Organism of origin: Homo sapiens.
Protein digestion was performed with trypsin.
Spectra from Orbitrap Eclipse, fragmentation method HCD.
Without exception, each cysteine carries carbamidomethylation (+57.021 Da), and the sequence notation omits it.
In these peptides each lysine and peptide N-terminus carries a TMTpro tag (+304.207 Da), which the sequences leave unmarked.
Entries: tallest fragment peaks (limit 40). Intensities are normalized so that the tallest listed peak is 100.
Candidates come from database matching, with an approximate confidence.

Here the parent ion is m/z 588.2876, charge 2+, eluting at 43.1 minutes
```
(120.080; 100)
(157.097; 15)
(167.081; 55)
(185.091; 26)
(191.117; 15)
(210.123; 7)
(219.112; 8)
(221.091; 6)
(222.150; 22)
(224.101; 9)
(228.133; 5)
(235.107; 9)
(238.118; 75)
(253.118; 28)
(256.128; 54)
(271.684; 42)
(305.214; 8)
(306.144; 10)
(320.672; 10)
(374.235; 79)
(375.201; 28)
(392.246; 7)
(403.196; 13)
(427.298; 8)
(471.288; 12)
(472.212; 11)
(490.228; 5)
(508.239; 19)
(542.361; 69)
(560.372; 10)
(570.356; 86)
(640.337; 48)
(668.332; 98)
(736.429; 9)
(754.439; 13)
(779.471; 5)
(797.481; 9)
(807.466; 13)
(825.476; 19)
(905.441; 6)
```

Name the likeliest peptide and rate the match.
S[Phospho]PVPSAFS (99%)

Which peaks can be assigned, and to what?
120.080 (F immonium) | 668.332 (b3) | 570.356 (b3-H3PO4) | 238.118 (int PSA-H2O) | 167.081 (int PS-H2O) | 256.128 (int PSA) | 640.337 (a3) | 253.118 (y2) | 185.091 (int PS) | 825.476 (b6-H3PO4) | 508.239 (y5) | 157.097 (int PS-CO) | 191.117 (int AF-CO) | 403.196 (int PSAF) | 754.439 (b5-H3PO4) | 471.288 (b2-H3PO4) | 472.212 (b1) | 306.144 (y3-H2O) | 235.107 (y2-H2O) | 219.112 (int AF) | 305.214 (whole tag) | 905.441 (b6-H2O) | 490.228 (y5-H2O)

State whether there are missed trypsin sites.
Missed sites: 0.

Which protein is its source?
Serine/arginine repetitive matrix protein 2 (SRRM2, Q9UQ35), residues 2449 to 2456.